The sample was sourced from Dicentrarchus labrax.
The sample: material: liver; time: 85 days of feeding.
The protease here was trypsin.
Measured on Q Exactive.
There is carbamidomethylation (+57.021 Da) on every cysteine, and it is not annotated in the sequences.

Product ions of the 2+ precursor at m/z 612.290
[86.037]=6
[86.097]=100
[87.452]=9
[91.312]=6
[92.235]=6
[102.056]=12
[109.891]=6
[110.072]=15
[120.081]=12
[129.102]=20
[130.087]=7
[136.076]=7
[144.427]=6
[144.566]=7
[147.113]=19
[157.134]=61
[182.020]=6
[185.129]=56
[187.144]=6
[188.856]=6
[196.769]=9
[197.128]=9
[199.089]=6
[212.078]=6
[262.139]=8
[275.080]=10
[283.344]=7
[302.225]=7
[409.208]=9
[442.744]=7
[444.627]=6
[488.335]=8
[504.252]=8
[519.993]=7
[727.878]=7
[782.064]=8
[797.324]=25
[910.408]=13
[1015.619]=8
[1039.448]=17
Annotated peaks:
86.097	imm L/I
157.134	a2
185.129	b2
797.324	y6
129.102	y1-H2O
147.113	y1
1039.448	y8
910.408	y7
120.081	imm F
102.056	imm E
275.080	NC internal
409.208	y3
262.139	y2
130.087	y1-NH3
Best match: LAELNCNFDK, confident, 99%
Modifications: only the fixed ones
Monoisotopic mass: 1222.5652 Da
Matched intensity: 66%
Cleavages seen: 6 of 9
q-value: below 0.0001
From protein: Utrophin (utrn, A0A8C4ESG3)
Neutral mass: 1222.565 Da